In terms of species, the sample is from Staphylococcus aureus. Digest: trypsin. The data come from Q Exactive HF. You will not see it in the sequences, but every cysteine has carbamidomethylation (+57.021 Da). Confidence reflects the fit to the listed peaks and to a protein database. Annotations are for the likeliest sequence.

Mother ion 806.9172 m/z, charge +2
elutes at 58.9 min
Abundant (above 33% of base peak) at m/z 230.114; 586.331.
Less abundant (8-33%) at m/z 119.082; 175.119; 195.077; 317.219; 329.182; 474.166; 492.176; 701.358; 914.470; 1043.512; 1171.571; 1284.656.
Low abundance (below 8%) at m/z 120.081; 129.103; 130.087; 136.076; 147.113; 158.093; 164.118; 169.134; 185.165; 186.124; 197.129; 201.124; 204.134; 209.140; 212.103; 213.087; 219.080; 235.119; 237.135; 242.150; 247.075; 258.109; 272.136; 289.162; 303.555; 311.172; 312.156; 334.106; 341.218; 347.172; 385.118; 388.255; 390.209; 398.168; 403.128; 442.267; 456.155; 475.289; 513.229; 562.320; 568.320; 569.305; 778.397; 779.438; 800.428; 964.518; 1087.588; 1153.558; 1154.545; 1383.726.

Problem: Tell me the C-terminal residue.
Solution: Arginine [R].

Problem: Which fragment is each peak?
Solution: y1 +R 175.119, y2 +N 289.162, y3 +T 390.209, y5 +PV 586.331, y6 +D 701.358, y7 +V 800.428, y8 +N 914.470, y9 +E 1043.512, y10 +Q 1171.571, y11 +I 1284.656, y12 +V 1383.726, b2 +TQ 230.114, b3 +V 329.182, b4 +I 442.267, y1-NH3 158.093, y2-NH3 272.136, y5-H2O 568.320, y5-NH3 569.305, y10-H2O 1153.558, y10-NH3 1154.545, b2-H2O 212.103, b2-NH3 213.087, b3-H2O 311.172, b3-NH3 312.156, int(PV-CO) 169.134, int(PV) 197.129, int(VT) 201.124, int(IQ) 242.150, int(QE) 258.109, int(QVI) 341.218

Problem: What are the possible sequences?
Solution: TQVIQENVDPVTNR
Match confidence: secure